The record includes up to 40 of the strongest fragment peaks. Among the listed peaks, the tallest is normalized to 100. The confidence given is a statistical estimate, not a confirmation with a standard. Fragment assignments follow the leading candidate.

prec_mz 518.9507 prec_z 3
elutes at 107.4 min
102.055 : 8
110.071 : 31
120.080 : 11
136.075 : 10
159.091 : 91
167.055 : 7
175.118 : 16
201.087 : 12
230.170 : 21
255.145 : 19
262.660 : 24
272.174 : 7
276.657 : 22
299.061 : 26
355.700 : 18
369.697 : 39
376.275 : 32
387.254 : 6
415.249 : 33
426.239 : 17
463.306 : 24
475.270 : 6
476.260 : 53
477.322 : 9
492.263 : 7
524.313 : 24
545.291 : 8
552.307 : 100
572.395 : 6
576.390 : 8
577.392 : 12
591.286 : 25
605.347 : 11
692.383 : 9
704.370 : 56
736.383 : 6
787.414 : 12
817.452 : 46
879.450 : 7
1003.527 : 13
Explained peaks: 175.118 y1 +R, 272.174 y2 +P, 476.260 y4 +GF, 591.286 y5 +D, 704.370 y6 +L, 817.452 y7 +L, 1003.527 y8 +W, 415.249 b2 +[TMT6plex]-GQ, 552.307 b3 +H, 276.657 b3++, 369.697 b4++ +W, 426.239 b5++ +L, 255.145 y2-NH3, 387.254 a2, 524.313 a3, 110.071 immonium H, 120.080 immonium F, 159.091 immonium W, 230.170 intact tag
Peptide: [TMT6plex]-GQHWLLDGFPR (0.99)
Elemental formula: C70[13C]4H108N19[15N]O17 | Calculated monoisotopic mass: 1553.8306 Da | Precursor mass error: -0.2 ppm | Bonds covered: 8 of 10 | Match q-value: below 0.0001 | Source protein: Adenylate kinase 4, mitochondrial (AK4, A0ABI7YM48) | Species: Felis catus | Observed mass: 1553.830 Da | Stretches of unproven order: G1-Q2, G8-F9

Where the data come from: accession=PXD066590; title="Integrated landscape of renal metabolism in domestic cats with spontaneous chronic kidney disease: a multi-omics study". Derived from Felis catus. Recorded for this sample: material: kidney cortex. Enzyme: trypsin. The measurements were made on Orbitrap Fusion Lumos.